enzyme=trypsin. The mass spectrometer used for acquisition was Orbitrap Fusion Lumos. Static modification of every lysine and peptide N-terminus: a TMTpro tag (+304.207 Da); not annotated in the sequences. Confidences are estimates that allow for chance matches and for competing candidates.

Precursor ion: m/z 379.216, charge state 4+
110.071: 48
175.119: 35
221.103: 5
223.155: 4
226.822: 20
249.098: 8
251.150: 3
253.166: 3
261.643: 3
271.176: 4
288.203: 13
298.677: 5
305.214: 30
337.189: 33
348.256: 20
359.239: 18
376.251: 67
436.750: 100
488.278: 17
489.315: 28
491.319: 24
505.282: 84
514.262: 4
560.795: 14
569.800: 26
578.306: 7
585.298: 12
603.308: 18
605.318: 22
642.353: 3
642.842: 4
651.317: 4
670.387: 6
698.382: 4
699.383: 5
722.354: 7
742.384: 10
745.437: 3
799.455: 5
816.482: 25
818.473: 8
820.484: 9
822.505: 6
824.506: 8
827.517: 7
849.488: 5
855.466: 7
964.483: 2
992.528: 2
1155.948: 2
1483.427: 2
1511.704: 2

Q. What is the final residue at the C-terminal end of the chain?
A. Arginine, i.e. R.

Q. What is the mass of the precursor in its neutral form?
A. The m/z less the proton mass (1.00728), all multiplied by 4, is 1512.835 Da.

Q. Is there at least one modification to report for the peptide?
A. No modification to report.

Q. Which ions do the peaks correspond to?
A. 175.119 = y1, 288.203 = y2, 359.239 = y3, 488.278 = y4, 603.308 = y5, 436.750 = y7^2, 505.282 = y8^2, 337.189 = y8^3, 569.800 = y9^2, 376.251 = b1, 642.353 = b3, 578.306 = b7^2, 271.176 = y2-NH3, 585.298 = y5-H2O, 742.384 = y6-NH3, 855.466 = y7-NH3, 992.528 = y8-NH3, 560.795 = y9-H2O^2, 348.256 = a1, 223.155 = internal HL-CO, 251.150 = internal HL, 514.262 = internal LRDE, 110.071 = Imm-H, 305.214 = tag ion

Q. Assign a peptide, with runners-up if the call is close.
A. AEHLRDEAIR [99%]

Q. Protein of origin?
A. DOPA-dioxygenase-related protein (dopA, Q6MPW8), residues 34 to 43.